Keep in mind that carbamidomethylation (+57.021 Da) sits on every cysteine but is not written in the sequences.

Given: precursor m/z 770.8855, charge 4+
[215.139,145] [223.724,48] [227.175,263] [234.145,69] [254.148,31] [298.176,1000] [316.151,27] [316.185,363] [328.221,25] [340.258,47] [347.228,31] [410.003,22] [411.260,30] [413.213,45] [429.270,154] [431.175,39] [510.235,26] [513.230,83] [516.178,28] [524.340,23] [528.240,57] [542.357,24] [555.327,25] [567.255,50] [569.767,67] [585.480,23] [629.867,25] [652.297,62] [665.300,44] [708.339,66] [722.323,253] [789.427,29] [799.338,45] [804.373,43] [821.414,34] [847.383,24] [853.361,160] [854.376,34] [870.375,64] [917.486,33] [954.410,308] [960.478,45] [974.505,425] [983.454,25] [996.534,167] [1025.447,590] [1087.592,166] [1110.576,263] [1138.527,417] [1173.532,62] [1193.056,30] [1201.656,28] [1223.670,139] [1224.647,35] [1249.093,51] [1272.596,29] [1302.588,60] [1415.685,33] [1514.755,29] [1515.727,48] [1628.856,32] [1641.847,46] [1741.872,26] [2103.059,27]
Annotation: 413.21 y3 +EKH, 528.24 y4 +D, 665.30 y5 +H, 722.32 y6 +G, 853.36 y7 +M, 954.41 y8 +T, 1025.45 y9 +A, 513.23 y9^2+, 1138.53 y10 +I, 569.77 y10^2+, 316.19 b3 +TTL, 429.27 b4 +L, 542.36 b5 +L, 510.24 y4-H2O, 298.18 b3-H2O, 411.26 b4-H2O, 524.34 b5-H2O, 215.14 int. TL, 227.18 int. LL, 316.15 int. SID, 328.22 int. TLL, 340.26 int. LLL, 431.18 int. SIDD
Call: TTLLLEGALRDTESIDDVIATMGHDEKH (prob. 0.90)
Mods: none | Mass error: -0.1 ppm | Matched intensity: 62% | Bonds covered: 11 of 27 | Protein match: Putative signal transduction protein with CBS domains (NVIE_006340, A0A060HDR3) | Residues: 145-172 | Organism: Nitrososphaera viennensis | Measured neutral mass: 3079.513 Da | Order not fixed by the main ion series: T1-L3, E6-V18, E26-H28

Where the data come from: The sample was sourced from Nitrososphaera viennensis EN76. Recorded for this sample: strain: EN76; material: cells; treatment: copper limitation (TETA chelator); time: 13 days; extract: TRIzol protein extract. Enzyme used for proteolysis: trypsin. Spectrometer: Q Exactive Plus. The software merged each recognised isotope cluster into one peak at charge 1.